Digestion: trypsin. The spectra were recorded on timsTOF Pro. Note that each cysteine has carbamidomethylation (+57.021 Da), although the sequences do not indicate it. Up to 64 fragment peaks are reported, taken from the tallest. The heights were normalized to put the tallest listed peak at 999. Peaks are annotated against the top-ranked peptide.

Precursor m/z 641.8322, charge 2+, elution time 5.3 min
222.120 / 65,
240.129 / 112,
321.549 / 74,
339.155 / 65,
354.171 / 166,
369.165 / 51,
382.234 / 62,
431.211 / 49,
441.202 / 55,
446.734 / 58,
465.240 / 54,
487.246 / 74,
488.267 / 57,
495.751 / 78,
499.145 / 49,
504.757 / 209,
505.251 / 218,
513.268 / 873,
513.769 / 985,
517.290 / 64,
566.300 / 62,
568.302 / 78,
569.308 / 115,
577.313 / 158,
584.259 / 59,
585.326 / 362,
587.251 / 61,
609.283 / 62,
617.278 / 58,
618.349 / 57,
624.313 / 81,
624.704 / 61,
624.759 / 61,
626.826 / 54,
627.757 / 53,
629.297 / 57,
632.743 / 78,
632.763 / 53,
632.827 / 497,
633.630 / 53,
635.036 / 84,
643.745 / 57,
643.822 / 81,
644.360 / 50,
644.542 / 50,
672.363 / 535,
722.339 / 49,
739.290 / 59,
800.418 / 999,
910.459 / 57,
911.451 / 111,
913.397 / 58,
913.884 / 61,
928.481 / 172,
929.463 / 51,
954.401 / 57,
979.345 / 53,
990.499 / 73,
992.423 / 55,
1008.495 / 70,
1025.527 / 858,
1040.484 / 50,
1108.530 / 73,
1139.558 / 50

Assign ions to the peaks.
  585.33 y_5
  672.36 y_6
  800.42 y_7
  928.48 y_8
  1025.53 y_9
  513.27 y_9 2+
  577.31 y_10 2+
  568.30 y_5-NH3
  910.46 y_8-H2O
  911.45 y_8-NH3
  1008.50 y_9-NH3
  504.76 y_9-NH3 2+
  240.13 b_2-H2O
  465.24 b_4-H2O
  632.83 parent-H2O 2+
  354.17 int(PQQ)
  441.20 int(PQQS)
  513.77 y_9 2+ iso1

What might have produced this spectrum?
EKPQQSPAIER [secure, 99%]